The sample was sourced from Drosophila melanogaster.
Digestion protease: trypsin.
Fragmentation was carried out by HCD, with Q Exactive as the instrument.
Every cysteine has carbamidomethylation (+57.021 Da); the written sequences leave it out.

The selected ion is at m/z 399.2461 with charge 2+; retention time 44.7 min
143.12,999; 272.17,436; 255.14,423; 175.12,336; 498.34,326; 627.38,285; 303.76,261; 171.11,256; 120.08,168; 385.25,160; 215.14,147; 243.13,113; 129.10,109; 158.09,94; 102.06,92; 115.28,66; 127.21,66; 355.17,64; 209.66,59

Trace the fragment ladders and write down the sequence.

Since the precursor at m/z 399.2461 has charge 2+, its neutral mass is 796.478 Da.

y series, read from the C-terminus, starting from water plus a proton (19.018):
y1 175.12: +156.10 = R
y2 272.17: +97.05 = P
y3 385.25: +113.08 = L/I
y4 498.34: +113.09 = L/I
y5 627.38: +129.04 = E
Step from the final y ion to the whole peptide (MH+): 170.10 = maybe A + V, or G + L/I; order not shown

So far the sequence reads [gap 170.10]ELLPR, with masses in place of the unread parts. Leu and Ile weigh the same, so both are written L.

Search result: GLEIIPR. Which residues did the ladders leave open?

Gap 170.10 -> GL (170.106)
The whole peptide comes to 796.481 Da, against 796.478 measured.

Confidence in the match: very strong
Assigned peaks:
immonium E: 102.06
a2: 143.12
y1-NH3: 158.09
b2: 171.11
y1: 175.12
int LE-CO: 215.14
int LE: 243.13
y2-NH3: 255.14
y2: 272.17
y3: 385.25
y4: 498.34
y5: 627.38